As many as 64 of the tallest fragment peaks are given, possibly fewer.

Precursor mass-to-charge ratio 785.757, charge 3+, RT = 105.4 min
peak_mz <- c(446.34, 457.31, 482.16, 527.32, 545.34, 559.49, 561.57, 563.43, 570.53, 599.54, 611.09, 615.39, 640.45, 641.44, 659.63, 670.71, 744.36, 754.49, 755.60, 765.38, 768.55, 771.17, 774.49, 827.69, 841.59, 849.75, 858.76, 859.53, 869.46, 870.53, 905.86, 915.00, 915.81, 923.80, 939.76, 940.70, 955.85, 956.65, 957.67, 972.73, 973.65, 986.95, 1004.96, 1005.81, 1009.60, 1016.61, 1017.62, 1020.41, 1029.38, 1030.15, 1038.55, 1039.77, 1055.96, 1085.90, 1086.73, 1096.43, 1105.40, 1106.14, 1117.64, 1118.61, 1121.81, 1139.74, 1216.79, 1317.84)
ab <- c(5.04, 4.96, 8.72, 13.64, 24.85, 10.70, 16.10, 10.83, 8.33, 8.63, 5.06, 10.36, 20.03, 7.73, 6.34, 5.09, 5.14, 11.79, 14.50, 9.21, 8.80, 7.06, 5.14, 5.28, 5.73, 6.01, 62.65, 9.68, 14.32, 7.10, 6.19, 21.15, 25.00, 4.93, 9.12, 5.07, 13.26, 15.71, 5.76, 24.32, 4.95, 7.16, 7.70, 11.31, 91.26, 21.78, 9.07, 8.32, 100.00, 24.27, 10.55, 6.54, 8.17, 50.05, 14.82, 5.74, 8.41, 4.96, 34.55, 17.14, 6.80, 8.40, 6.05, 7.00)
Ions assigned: y4 446.34 | y7 754.49 | y8 869.46 | y9 1016.61 | y10 1117.64 | y10^2 559.49 | y11 1216.79 | y12 1317.84 | y12^2 659.63 | y16^2 858.76 | y17^2 915.00 | y18^2 972.73 | y19^2 1029.38 | y20^2 1085.90 | b4 527.32 | b5 640.45 | b9 1038.55 | b10 1139.74 | b10^2 570.53 | b17^2 955.85 | b19^2 1055.96 | b20^2 1105.40 | b10-H2O^2 561.57 | b5 iso1 641.44 | y8 iso1 870.53 | y9 iso1 1017.62 | y10 iso1 1118.61
Likeliest peptide: K[Carbamidomethyl]IIDIPSDVTVTFDGNHVTVK
Estimated probability: 50%
Next best: [Carbamidomethyl]-KIIDIPSDVTVTFDGNHVTVK [35%]
The doubt is over which residue is modified.
Source protein: Large ribosomal subunit protein uL6 (rplF, A6QJ77) | Protein positions: 7-27 | Protein's organism: Staphylococcus aureus | Measured neutral mass: 2354.249 Da

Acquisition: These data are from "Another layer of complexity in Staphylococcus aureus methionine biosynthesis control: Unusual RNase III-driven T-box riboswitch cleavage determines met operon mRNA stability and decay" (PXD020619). Organism(s): Staphylococcus aureus subsp. aureus str. Newman. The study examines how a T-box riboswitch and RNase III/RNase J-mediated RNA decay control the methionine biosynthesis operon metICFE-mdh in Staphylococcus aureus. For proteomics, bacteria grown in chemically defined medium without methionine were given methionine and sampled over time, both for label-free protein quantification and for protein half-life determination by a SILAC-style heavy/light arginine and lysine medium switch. Sample details: strain: Newman; material: cells; medium: chemically defined medium without methionine; treatment: methionine addition after methionine deprivation; dose: 10 mM methionine; time: 240 min after methionine addition; method: Orbitrap Elite, label-free. The proteins had been digested by trypsin. These are CID spectra. Expect fragment mass errors of up to 0.5 m/z.